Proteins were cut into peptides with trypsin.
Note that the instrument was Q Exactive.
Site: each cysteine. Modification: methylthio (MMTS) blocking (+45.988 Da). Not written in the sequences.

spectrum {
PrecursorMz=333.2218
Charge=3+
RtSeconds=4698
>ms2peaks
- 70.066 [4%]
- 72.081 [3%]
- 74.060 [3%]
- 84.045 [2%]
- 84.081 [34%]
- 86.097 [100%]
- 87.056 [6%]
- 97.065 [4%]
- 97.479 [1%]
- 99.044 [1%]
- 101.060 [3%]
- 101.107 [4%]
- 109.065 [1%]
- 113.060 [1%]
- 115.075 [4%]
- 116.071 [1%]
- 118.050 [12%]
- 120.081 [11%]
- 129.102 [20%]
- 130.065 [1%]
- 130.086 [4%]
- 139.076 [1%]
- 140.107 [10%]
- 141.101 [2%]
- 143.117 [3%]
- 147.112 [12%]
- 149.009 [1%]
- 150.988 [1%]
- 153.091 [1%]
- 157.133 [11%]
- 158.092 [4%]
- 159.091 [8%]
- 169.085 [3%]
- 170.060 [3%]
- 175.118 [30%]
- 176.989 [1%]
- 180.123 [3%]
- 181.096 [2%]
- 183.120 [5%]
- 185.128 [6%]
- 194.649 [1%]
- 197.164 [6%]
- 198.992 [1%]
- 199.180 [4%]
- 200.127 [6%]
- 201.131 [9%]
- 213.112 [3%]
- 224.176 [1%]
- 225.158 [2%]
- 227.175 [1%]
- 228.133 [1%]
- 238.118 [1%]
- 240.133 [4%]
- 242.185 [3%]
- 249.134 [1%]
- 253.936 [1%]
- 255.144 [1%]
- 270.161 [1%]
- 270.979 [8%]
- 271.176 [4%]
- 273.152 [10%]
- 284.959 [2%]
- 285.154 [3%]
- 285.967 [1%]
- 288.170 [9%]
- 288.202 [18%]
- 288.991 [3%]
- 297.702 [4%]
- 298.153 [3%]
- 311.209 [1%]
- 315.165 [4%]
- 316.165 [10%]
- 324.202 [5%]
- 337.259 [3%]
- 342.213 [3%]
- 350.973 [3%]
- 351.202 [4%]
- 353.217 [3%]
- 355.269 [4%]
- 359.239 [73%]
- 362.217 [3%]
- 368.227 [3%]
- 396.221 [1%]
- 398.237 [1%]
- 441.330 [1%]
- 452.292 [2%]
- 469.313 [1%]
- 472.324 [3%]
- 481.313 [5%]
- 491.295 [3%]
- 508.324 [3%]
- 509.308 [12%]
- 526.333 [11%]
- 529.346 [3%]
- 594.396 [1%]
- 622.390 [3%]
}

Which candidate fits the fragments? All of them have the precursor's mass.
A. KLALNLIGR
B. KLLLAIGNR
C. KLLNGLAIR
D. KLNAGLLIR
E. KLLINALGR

Option C: KLLNGLAIR.

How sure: very strong
Fragment ions: 84.081 immonium K-17 | 86.097 immonium L/I | 87.056 immonium N | 101.107 a1 | 157.133 int. LA-28 | 158.092 y1-17 | 175.118 y1 | 180.123 y3(2+) | 185.128 int. LA | 199.180 int. LL-28 | 224.176 b2-18 | 225.158 b2-17 | 227.175 int. LL | 228.133 int. LN | 242.185 b2 | 271.176 y2-17 | 285.154 int. LNG | 288.202 y2 | 311.209 b6-18(2+) | 337.259 b3-18 | 342.213 y3-17 | 355.269 b3 | 359.239 y3 | 398.237 int. LLNG | 469.313 b4 | 472.324 y4 | 508.324 b5-18 | 509.308 b5-17 | 526.333 b5 | 529.346 y5 | 622.390 b6-17